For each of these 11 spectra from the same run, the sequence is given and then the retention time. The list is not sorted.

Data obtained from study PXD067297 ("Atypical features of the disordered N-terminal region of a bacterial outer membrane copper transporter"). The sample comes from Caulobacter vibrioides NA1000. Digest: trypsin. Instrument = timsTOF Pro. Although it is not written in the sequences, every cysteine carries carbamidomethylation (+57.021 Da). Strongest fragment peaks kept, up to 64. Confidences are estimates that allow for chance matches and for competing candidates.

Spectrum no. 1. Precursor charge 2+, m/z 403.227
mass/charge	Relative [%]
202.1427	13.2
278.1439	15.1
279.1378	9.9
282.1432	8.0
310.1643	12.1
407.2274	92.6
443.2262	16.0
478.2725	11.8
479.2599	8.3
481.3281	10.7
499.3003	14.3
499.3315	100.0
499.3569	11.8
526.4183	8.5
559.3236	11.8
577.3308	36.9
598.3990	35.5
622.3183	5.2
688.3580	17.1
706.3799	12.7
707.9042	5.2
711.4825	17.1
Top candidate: VEVAPYK (near certain)
What each peak is: y3 = 407.2274, y4 = 478.2725, y5 = 577.3308, y6 = 706.3799, y6-18 = 688.3580
RT: 17.4 min

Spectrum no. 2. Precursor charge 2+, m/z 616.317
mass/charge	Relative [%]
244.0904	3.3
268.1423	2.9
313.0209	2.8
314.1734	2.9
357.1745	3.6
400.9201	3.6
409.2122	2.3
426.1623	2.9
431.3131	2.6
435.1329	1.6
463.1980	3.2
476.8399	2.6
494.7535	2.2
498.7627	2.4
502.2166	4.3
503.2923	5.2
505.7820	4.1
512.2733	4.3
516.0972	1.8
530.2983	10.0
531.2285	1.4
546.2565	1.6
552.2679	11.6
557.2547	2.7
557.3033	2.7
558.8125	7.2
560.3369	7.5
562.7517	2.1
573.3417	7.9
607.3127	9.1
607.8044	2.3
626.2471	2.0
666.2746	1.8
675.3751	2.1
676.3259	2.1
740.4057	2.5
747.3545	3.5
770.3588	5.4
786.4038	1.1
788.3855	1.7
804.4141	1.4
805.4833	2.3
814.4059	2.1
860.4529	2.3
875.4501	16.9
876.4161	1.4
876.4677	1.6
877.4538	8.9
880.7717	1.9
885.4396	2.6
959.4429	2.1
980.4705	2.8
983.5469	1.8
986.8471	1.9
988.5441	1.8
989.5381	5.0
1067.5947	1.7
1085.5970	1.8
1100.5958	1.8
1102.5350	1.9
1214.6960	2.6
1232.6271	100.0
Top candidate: DGAIAEDERKK (near certain)
What each peak is: y3 = 431.3131, y5 = 675.3751, y6 = 804.4141, y7 = 875.4501, y8 = 988.5441, y9^2+ = 530.2983, y10^2+ = 558.8125, b3 = 244.0904, b4 = 357.1745, b6 = 557.2547, y6-18 = 786.4038, precursor-18^2+ = 607.3127, precursor-17^2+ = 607.8044
RT: 8.2 min

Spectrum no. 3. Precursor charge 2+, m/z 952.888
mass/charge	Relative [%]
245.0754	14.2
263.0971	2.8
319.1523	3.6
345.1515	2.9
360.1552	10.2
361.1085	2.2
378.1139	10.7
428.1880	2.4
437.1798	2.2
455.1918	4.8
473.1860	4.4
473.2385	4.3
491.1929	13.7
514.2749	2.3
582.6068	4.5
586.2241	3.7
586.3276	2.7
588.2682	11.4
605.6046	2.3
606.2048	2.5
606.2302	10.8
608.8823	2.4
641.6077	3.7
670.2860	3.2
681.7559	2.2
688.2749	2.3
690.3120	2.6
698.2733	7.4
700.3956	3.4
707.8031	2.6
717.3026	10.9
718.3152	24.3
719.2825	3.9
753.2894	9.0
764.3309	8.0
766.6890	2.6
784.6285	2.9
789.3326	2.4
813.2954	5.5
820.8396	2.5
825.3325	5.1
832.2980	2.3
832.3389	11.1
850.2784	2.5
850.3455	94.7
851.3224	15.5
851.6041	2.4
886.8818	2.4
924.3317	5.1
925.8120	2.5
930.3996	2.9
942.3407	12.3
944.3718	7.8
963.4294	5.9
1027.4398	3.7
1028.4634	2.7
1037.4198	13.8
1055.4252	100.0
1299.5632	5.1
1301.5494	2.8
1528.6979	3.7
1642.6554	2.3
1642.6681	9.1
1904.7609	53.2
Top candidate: ETHSDQDELPFDLDED (near certain)
What each peak is: y3 = 378.1139, y4 = 491.1929, y5 = 606.2302, y6 = 753.2894, y7 = 850.3455, y8 = 963.4294, b4 = 455.1918, b6 = 698.2733, b7 = 813.2954, b8 = 942.3407, b9 = 1055.4252, b11 = 1299.5632, b12^2+ = 707.8031, b13^2+ = 764.3309, b14 = 1642.6681, y2-18 = 245.0754, y4-18 = 473.1860, y7-18 = 832.3389, b4-18 = 437.1798, b8-18 = 924.3317, b9-18 = 1037.4198, precursor-17^2+ = 944.3718, precursor = 1904.7609, int. PFD = 360.1552, int. LPFD = 473.2385, int. PFDLD = 588.2682
RT: 42.1 min

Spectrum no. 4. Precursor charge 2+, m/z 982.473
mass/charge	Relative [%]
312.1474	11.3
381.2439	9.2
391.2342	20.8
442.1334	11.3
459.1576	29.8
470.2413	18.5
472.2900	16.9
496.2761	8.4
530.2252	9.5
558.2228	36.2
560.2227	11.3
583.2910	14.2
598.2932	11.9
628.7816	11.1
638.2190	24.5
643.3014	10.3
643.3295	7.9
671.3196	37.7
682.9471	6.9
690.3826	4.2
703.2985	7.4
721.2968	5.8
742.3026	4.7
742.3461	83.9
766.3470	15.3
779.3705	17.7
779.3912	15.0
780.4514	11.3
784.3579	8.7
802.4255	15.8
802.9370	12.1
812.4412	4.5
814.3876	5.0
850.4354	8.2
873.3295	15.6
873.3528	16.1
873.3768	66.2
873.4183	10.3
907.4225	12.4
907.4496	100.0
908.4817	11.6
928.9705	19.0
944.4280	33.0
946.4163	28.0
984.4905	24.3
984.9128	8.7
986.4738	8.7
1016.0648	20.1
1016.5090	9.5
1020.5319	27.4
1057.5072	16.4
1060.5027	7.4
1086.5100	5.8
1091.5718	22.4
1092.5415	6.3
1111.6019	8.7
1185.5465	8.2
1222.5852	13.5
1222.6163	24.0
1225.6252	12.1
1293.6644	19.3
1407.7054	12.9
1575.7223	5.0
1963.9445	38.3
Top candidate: DMDPVLAMALGAGETTPFK (near certain)
What each peak is: y3 = 391.2342, y7 = 779.3912, y8 = 850.4354, y9 = 907.4496, y10 = 1020.5319, y11 = 1091.5718, y12 = 1222.6163, y13 = 1293.6644, b4 = 459.1576, b5 = 558.2228, b6 = 671.3196, b7 = 742.3461, b8 = 873.3768, b9 = 944.4280, b10 = 1057.5072, b12 = 1185.5465, a5 = 530.2252, precursor = 1963.9445
RT: 57.9 min

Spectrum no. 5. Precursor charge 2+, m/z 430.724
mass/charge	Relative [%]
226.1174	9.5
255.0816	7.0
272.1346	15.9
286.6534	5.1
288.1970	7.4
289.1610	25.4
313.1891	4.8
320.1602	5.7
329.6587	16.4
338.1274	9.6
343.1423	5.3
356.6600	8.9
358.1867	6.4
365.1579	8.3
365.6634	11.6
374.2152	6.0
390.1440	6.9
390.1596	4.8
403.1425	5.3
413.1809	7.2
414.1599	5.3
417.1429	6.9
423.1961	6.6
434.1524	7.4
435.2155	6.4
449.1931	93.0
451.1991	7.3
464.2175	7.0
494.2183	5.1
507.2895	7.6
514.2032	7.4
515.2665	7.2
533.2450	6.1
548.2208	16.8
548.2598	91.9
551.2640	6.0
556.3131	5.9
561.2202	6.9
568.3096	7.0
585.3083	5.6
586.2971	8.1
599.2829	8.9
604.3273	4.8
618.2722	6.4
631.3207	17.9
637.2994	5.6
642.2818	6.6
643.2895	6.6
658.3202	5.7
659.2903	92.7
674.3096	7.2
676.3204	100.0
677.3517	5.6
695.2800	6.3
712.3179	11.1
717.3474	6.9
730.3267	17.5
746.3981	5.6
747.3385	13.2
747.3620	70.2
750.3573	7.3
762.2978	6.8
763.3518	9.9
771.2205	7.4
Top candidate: LAQVCGGR (near certain)
What each peak is: y3 = 289.1610, y4 = 449.1931, y5 = 548.2598, y6 = 676.3204, y7 = 747.3620, b3 = 313.1891, y3-17 = 272.1346, y6-17 = 659.2903, y7-17 = 730.3267, y7-17^2+ = 365.6634
RT: 11.6 min

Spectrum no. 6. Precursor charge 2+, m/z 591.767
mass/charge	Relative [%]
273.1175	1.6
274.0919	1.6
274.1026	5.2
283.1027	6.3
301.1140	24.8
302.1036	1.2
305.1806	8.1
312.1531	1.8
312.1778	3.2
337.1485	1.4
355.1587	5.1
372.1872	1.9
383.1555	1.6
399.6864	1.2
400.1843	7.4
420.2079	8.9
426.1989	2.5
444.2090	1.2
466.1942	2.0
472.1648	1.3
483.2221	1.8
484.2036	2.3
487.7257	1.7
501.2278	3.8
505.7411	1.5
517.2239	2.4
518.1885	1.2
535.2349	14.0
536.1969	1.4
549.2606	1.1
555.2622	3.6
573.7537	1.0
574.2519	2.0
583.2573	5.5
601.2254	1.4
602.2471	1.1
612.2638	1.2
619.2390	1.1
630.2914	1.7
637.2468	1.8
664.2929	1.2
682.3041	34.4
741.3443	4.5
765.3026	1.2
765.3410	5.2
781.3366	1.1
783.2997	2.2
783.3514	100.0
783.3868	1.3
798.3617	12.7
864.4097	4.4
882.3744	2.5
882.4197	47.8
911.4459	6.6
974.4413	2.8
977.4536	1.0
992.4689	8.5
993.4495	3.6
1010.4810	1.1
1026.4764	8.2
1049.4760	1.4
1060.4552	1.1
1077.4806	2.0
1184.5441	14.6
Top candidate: DGQVTFDDGTK (near certain)
What each peak is: y3 = 305.1806, y4 = 420.2079, y5 = 535.2349, y6 = 682.3041, y7 = 783.3514, y8 = 882.4197, y9 = 1010.4810, y9^2+ = 505.7411, b3 = 301.1140, b4 = 400.1843, b5 = 501.2278, y5-18 = 517.2239, y6-18 = 664.2929, y7-18 = 765.3410, y8-18 = 864.4097, y9-18 = 992.4689, y9-17 = 993.4495, b3-18 = 283.1027, b4-17 = 383.1555, b5-18 = 483.2221, b5-17 = 484.2036, b6-18 = 630.2914, a3 = 273.1175, a4 = 372.1872, precursor-17^2+ = 583.2573, int. DGT = 274.1026
RT: 18.9 min

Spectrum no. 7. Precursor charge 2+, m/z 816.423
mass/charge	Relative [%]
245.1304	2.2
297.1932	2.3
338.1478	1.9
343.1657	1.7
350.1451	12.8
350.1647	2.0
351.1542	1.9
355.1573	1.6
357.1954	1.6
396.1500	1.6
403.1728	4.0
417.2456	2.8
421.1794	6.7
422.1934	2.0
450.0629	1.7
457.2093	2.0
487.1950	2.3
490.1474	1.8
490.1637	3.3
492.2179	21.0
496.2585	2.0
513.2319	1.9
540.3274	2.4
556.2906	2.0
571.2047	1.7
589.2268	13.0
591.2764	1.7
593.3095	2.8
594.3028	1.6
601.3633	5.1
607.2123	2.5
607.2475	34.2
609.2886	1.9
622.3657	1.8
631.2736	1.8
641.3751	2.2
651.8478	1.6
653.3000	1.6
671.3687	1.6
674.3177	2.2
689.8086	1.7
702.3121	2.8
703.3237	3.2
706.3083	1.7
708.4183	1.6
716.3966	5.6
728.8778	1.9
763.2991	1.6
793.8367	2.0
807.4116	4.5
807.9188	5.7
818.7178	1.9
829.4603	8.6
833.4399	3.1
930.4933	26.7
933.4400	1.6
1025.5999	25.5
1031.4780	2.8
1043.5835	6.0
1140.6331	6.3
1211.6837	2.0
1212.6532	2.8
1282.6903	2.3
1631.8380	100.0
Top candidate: [-17.0265]-QHTAADPVLDAILER (near certain)
What each peak is: y3 = 417.2456, y5 = 601.3633, y6 = 716.3966, y9 = 1025.5999, y10 = 1140.6331, y11 = 1211.6837, y12 = 1282.6903, b3 = 350.1451, b4 = 421.1794, b5 = 492.2179, b6 = 607.2475, b10 = 1031.4780, b4-18 = 403.1728, b6-18 = 589.2268, precursor-18^2+ = 807.4116, precursor-17^2+ = 807.9188, precursor = 1631.8380
Another precursor seems to contribute: DMADGVIPPDFVIDK, 2+, precursor 816.40. Ions: b5 = 490.1637, b7 = 702.3121, y7 = 833.4399, y8 = 930.4933, y9 = 1043.5835
RT: 49.3 min

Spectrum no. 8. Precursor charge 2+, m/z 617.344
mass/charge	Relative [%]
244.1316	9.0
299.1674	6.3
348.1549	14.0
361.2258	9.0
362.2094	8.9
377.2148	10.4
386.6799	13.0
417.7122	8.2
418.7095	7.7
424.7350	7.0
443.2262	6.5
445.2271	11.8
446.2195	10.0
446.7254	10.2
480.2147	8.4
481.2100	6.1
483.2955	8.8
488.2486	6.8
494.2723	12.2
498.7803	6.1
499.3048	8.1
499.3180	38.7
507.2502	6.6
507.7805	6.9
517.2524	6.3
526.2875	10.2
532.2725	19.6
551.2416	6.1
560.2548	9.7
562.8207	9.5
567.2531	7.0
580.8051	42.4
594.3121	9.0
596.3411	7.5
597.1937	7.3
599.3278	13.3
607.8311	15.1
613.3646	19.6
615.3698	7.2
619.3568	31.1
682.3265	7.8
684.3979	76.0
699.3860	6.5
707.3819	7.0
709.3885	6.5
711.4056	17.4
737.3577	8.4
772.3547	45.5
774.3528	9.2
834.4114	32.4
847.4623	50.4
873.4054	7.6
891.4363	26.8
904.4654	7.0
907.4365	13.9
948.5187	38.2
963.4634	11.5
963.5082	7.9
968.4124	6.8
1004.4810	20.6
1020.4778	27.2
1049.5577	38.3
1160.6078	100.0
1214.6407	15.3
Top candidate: AITTYANPALAK (near certain)
What each peak is: y5 = 499.3180, y6 = 613.3646, y7 = 684.3979, y8 = 847.4623, y9 = 948.5187, y10 = 1049.5577, y6-17 = 596.3411, b5-18 = 532.2725
RT: 27.2 min

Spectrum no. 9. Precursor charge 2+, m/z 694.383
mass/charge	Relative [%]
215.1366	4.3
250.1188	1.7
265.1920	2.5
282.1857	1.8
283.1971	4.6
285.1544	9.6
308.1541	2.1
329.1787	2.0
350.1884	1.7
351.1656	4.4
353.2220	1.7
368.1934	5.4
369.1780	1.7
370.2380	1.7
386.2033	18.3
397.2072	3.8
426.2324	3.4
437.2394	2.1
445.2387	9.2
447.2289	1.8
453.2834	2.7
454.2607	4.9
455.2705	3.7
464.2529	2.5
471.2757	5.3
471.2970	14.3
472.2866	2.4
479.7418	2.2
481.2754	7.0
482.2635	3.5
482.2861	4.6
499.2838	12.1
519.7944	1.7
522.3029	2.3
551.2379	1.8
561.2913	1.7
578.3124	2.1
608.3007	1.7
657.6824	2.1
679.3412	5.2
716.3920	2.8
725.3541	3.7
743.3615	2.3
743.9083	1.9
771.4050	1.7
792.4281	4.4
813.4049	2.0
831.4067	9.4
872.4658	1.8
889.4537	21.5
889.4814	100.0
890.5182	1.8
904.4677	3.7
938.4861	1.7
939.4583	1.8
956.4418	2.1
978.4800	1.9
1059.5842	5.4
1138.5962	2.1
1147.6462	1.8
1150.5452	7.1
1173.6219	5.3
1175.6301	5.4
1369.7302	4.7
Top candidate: TINGLPLAGTMTAK (near certain)
What each peak is: y6 = 608.3007, y7 = 679.3412, y8 = 792.4281, y9 = 889.4814, y9^2+ = 445.2387, y11 = 1059.5842, y12 = 1173.6219, b2 = 215.1366, b3 = 329.1787, b4 = 386.2033, b5 = 499.2838, y9-17 = 872.4658, y12-18^2+ = 578.3124, b4-18 = 368.1934, b4-17 = 369.1780, b5-18 = 481.2754, b5-17 = 482.2635, int. ING = 285.1544
RT: 38.6 min

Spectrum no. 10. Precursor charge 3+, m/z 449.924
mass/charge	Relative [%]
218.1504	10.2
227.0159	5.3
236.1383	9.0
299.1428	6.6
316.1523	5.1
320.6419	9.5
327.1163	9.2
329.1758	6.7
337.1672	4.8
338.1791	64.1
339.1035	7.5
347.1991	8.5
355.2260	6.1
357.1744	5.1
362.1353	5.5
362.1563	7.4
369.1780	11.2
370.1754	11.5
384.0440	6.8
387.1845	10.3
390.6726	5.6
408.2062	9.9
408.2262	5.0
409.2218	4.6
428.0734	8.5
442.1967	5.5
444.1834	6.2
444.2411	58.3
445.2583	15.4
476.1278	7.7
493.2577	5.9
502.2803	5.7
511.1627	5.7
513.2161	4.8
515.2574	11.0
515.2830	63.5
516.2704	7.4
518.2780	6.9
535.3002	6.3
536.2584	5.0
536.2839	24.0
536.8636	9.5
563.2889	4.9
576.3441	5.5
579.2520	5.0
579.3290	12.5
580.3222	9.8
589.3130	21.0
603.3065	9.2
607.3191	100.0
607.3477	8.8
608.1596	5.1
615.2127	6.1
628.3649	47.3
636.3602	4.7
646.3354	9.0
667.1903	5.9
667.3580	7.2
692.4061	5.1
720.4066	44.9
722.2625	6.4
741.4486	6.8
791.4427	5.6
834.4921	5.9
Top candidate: SIHPTAIIAPEAK (near certain)
What each peak is: y2 = 218.1504, y3 = 347.1991, y4 = 444.2411, y5 = 515.2830, y6 = 628.3649, y7 = 741.4486, b3 = 338.1791, b5 = 536.2839, b6 = 607.3191, b7 = 720.4066, y3-18 = 329.1758, b5-18 = 518.2780, b6-18 = 589.3130, a6 = 579.3290, a7 = 692.4061, int. APEA = 369.1780
RT: 27.1 min

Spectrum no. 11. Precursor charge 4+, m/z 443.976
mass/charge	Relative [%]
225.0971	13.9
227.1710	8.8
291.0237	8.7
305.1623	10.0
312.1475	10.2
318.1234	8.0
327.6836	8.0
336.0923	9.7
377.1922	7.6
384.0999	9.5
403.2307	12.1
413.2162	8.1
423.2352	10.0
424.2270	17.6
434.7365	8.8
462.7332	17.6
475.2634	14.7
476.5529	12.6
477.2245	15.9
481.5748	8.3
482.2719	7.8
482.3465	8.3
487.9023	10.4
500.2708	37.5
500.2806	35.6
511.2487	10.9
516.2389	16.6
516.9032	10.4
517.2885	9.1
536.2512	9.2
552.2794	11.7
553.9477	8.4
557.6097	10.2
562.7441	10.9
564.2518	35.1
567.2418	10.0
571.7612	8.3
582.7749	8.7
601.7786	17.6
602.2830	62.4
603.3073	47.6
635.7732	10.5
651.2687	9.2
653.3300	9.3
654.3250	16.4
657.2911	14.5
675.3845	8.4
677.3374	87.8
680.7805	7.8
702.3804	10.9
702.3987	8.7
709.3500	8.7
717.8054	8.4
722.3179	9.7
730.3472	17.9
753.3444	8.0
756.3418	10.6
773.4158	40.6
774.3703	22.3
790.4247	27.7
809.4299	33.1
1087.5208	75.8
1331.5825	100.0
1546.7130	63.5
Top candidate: ILSKEDYDRTETFR (near certain)
What each peak is: y3 = 423.2352, y4 = 552.2794, y5 = 653.3300, y6 = 809.4299, y7^2+ = 462.7332, y8 = 1087.5208, y9^2+ = 601.7786, y10 = 1331.5825, y11^2+ = 730.3472, y12 = 1546.7130, y12^3+ = 516.2389, y13^3+ = 553.9477, b2 = 227.1710, y2-17 = 305.1623, y10-18^2+ = 657.2911, int. YDRT = 536.2512
RT: 21.1 min